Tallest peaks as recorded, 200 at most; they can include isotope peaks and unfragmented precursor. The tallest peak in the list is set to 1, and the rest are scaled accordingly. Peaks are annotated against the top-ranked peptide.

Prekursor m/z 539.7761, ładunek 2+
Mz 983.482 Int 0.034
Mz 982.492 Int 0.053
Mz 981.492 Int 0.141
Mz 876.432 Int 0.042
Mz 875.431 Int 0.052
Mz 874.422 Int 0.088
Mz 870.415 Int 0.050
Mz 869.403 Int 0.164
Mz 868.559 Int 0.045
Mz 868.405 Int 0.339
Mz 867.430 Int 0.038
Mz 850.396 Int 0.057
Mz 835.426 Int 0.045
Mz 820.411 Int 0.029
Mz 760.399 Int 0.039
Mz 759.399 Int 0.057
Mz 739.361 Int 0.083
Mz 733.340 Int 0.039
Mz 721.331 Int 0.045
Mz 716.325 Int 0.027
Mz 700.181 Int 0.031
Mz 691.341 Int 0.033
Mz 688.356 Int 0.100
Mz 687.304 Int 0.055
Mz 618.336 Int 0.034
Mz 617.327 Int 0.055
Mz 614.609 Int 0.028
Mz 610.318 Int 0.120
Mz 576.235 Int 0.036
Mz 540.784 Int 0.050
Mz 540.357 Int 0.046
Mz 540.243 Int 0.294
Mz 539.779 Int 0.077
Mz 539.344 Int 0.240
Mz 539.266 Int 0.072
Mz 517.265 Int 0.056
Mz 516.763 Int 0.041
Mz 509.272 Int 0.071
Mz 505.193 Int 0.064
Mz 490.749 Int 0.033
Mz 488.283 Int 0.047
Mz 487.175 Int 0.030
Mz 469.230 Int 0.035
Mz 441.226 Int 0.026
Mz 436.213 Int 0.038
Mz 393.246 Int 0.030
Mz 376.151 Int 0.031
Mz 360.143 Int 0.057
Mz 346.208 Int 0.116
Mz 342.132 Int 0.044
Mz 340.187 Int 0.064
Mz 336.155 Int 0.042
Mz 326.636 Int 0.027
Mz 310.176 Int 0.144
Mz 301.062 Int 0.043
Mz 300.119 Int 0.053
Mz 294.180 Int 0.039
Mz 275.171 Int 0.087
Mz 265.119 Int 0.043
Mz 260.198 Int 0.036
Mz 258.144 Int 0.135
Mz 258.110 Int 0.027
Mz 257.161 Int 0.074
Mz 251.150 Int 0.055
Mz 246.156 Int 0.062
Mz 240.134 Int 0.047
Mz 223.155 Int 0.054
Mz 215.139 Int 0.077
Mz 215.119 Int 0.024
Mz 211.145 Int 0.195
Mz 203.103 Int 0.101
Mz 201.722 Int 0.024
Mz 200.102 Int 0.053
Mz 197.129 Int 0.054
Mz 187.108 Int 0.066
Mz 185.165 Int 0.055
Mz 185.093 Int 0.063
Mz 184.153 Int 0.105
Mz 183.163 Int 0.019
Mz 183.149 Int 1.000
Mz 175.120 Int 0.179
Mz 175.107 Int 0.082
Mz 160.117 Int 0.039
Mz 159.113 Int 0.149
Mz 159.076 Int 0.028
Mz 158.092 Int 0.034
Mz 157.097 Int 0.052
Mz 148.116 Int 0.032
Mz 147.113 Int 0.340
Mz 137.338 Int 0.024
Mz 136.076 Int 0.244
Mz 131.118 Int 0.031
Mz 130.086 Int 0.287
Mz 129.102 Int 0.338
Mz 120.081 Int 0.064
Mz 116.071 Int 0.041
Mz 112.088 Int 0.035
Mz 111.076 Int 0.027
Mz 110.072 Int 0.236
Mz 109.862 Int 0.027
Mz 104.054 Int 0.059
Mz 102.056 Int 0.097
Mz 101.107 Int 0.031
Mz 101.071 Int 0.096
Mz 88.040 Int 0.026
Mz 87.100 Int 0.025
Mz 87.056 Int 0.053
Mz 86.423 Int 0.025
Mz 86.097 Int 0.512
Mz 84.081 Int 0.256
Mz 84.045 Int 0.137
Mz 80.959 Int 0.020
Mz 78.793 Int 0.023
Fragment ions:
| m/z | ion |
|---|---|
| 147.11 | y1 +K |
| 275.17 | y2 +Q |
| 346.21 | y3 +A |
| 509.27 | y4 +Y |
| 610.32 | y5 +T |
| 739.36 | y6 +E |
| 868.41 | y7 +E |
| 981.49 | y8 +I |
| 211.15 | b2 +PI |
| 340.19 | b3 +E |
| 469.23 | b4 +E |
| 733.34 | b6 +TY |
| 129.10 | y1-H2O |
| 130.09 | y1-NH3 |
| 257.16 | y2-H2O |
| 258.14 | y2-NH3 |
| 850.40 | y7-H2O |
| 183.15 | a2 |
| 200.10 | int. AQ |
| 265.12 | int. TY |
| 336.16 | int. TYA |
| 342.13 | int. EET-H2O |
| 360.14 | int. EET |
| 84.05 | immonium E-H2O |
| 84.08 | immonium K-NH3 |
| 86.10 | immonium L/I |
| 101.07 | immonium Q |
| 101.11 | immonium K |
| 102.06 | immonium E |
| 136.08 | immonium Y |
| 87.10 | immonium L/I M+1 |
| 148.12 | y1 M+1 |
| 184.15 | a2 M+1 |
| 869.40 | y7 M+1 |
| 870.42 | y7 M+2 |
| 982.49 | y8 M+1 |
Best hit: PIEETYAQK (99%)
Chemical formula: C48H75N11O17 | Precursor mass error: +3.2 ppm | Share of listed intensity explained: 56% | Bonds covered: 8 of 8 | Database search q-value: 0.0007 | Order not fixed by the main ion series: none

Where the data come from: The proteins had been digested by trypsin. Spectra were acquired by HCD fragmentation.